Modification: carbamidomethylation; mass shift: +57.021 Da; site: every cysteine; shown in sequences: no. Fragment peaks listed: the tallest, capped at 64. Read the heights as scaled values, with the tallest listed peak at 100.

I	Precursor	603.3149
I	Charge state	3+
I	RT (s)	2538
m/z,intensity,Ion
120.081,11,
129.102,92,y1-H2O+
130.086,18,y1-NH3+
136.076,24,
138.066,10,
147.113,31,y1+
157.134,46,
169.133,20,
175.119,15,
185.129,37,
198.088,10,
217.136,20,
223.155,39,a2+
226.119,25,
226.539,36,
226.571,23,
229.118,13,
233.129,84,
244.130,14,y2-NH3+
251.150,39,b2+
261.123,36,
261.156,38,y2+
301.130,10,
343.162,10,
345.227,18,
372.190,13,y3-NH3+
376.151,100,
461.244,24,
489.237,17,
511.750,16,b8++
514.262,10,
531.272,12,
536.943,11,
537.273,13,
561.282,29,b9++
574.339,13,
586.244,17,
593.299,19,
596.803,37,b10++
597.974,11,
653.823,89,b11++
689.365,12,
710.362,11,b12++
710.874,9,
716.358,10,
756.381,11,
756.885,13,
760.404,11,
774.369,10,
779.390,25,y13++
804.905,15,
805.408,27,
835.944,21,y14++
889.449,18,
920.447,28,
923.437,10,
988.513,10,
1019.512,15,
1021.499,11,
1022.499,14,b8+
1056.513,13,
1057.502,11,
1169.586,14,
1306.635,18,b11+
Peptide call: HLDEEREIVANIQNK
Estimated probability: 0.99
Calculated monoisotopic mass: 1806.9224 Da
Mass error: +0.2 ppm
Share of listed intensity explained: 37%
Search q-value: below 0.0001
Protein match: S-layer protein (Ferpe_0956, H9UC23)
Taxon: Fervidobacterium pennivorans
Observed mass: 1806.923 Da
Stretches of unproven order: D3-I8

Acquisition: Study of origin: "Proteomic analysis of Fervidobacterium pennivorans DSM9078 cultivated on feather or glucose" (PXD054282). Taxon: Fervidobacterium pennivorans DSM 9078. Sample details: strain: DSM 9078; genome: CP003260. The digesting enzyme was trypsin. Mass spectrometer used: Orbitrap Exploris 480.